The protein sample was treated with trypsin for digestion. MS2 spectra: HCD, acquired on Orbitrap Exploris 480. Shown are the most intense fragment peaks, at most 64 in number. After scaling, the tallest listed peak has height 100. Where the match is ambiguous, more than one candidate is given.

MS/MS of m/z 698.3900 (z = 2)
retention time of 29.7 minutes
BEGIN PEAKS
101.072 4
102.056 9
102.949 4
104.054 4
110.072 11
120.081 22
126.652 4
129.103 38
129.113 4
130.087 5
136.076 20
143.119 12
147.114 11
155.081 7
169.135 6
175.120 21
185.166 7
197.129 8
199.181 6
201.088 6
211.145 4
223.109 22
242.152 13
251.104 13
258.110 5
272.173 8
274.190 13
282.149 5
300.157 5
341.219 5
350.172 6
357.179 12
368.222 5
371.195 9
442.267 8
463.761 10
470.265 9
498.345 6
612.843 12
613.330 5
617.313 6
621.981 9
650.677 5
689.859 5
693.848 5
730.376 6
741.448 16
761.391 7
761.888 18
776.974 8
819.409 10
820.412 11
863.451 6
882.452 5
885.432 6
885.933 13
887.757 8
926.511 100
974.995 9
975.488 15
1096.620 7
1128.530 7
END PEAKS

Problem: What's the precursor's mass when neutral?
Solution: 1394.765 Da, from (m/z − 1.00728) × 2.

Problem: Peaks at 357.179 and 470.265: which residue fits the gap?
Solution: Gap 113.086: leucine or isoleucine (L/I), residue mass 113.084.

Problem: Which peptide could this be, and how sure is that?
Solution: EAVGIPVIGNGDVR, probability 99%

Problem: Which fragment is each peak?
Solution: y9 (926.51), y1 (175.12), y2 (274.19), b4 (357.18), y9^2 (463.76), b5 (470.27), a1 (102.06), a5 (442.27), y11 (1096.62), b2 (201.09), b3 (300.16), b3-H2O (282.15), internal-AVGI (341.22), immonium R (129.11)

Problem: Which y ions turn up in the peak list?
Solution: y1, y2, y9 and y11.

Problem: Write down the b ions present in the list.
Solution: b2, b3, b4 and b5.

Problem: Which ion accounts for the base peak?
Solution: Ion: y9. m/z: 926.511. Corresponds to the last 9 residues (PVIGNGDVR), charge 1+.

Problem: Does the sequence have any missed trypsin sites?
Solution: No site was missed.